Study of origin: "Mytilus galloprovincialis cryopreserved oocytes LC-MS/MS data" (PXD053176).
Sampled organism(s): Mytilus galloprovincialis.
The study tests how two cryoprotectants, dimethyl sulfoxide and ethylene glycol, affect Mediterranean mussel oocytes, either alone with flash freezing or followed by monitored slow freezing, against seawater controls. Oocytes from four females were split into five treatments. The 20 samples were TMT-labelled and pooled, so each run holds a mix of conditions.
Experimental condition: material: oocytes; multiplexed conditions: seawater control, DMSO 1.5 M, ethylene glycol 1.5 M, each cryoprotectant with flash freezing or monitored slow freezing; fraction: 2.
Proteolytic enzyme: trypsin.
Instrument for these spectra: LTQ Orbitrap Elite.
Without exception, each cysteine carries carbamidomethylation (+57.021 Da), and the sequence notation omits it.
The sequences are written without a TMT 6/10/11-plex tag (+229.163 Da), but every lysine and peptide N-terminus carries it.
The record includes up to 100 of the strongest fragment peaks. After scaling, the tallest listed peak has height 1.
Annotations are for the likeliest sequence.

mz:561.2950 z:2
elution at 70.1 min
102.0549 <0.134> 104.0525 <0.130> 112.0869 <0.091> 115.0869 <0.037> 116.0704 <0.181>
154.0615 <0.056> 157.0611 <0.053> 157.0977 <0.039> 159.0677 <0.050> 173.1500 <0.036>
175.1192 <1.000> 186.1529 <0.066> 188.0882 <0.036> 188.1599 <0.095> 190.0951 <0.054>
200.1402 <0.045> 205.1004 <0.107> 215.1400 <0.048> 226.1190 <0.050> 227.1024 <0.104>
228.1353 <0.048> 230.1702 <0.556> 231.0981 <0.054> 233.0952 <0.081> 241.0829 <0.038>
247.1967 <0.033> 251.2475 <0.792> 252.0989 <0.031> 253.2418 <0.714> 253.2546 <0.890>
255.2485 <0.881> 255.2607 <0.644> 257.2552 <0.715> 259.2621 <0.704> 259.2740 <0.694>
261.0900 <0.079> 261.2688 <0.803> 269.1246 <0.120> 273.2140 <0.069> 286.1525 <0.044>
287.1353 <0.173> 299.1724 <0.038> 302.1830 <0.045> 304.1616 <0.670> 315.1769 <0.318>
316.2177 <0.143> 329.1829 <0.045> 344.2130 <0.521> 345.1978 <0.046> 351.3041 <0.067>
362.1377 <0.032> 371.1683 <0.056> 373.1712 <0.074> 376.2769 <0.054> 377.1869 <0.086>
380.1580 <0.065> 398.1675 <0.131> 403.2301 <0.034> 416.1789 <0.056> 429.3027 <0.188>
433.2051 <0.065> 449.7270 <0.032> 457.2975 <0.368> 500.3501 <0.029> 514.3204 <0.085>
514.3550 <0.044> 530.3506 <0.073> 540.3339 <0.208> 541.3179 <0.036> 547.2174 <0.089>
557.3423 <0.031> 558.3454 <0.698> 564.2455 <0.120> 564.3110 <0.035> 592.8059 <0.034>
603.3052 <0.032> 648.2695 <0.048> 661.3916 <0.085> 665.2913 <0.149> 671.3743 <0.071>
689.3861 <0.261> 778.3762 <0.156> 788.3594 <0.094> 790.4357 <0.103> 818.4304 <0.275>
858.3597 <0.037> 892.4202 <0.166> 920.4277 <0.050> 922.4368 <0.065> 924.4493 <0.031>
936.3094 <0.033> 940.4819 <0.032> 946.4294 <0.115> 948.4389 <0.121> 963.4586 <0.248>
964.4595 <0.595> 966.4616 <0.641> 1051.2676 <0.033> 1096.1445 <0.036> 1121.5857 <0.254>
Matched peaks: 102.0549 [immonium E], 104.0525 [immonium M], 112.0869 [immonium R-NH3], 175.1192 [y1], 230.1702 [tag ion], 286.1525 [y2-H2O], 287.1353 [y2-NH3], 304.1616 [y2], 316.2177 [a1], 344.2130 [b1], 362.1377 [internal-TME], 416.1789 [y3-NH3], 429.3027 [a2], 433.2051 [y3], 457.2975 [b2], 530.3506 [a3], 540.3339 [b3-H2O], 541.3179 [b3-NH3], 547.2174 [y4-NH3], 558.3454 [b3], 564.2455 [y4], 648.2695 [y5-NH3], 661.3916 [a4], 665.2913 [y5], 671.3743 [b4-H2O], 689.3861 [b4], 778.3762 [y6], 790.4357 [a5], 818.4304 [b5], 1121.5857 [prec]
Assignment: NLTMEER
ID confidence: 99%
Other contenders: none found
Modifications: only the fixed ones; Elemental formula: C43[13C]4H81N12[15N]O16S; Theoretical neutral mass: 1120.5749 Da; Mass error: +0.4 ppm; Bonds covered: 6 of 6; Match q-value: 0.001; Residues the ladder does not order: none